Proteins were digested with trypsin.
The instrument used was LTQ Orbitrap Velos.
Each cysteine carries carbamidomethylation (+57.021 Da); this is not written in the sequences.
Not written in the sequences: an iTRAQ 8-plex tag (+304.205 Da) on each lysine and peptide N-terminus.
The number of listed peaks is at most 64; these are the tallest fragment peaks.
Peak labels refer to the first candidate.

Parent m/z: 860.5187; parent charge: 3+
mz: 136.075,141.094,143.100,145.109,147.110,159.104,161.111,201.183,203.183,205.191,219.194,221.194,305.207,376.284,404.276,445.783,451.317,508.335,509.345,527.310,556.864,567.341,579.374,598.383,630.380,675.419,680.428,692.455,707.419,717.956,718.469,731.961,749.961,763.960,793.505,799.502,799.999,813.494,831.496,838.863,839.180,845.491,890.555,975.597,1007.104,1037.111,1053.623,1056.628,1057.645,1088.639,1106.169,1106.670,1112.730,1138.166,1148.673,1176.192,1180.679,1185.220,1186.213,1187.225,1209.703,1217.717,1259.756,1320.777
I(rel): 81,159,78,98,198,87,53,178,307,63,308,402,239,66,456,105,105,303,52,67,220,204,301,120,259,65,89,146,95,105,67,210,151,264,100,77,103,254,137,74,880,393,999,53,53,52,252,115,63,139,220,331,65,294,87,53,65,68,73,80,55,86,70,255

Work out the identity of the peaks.
mz,ion
451.317,y1
508.335,y2
579.374,y3
692.455,y4
793.505,y5
890.555,y6
445.783,y6^2+
1053.623,y7
527.310,y7^2+
1320.777,y10
1007.104,y13^2+
1088.639,y14^2+
404.276,b1
567.341,b2
680.428,b3
1112.730,b4
556.864,b4^2+
1259.756,b5
630.380,b5^2+
707.419,b7^2+
763.960,b8^2+
845.491,b9^2+
675.419,y4-17
1148.673,y8-18
1056.628,y14-64^2+
376.284,a1
839.180,parent-64^3+
136.075,Imm-Y

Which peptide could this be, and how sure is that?
VYLKM(+15.99)PGLYPTLAGK, very strong

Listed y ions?
y1, y2, y3, y4, y5, y6, y7, y10, y13 and y14.

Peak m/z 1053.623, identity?
At m/z 1053.623 the ion is y7, which denotes the last 7 residues (YPTLAGK), charge 1+.

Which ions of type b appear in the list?
b1, b2, b3, b4, b5, b7, b8 and b9.